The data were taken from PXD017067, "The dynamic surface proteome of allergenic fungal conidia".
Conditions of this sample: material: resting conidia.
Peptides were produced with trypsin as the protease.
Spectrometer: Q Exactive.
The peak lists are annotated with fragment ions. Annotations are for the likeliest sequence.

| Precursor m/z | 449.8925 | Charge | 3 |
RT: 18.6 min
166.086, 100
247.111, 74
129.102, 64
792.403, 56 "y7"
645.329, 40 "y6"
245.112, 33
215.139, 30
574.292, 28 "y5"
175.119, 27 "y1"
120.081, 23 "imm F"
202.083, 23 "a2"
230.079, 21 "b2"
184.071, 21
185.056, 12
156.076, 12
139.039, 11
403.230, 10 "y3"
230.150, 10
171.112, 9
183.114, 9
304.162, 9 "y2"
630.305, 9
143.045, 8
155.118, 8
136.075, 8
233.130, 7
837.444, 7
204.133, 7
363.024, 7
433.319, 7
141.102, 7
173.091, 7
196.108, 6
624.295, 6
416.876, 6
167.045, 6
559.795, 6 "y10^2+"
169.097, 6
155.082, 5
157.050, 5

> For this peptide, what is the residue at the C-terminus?
Arginine, i.e. R.

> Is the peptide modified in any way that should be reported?
No.

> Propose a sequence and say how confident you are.
  NDPTKFAGNVER (prob. 0.99)

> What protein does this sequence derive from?
NAD dependent epimerase/dehydratase (AFUA_6G13740, Q4WLF2, Aspergillus fumigatus), residues 242 to 253.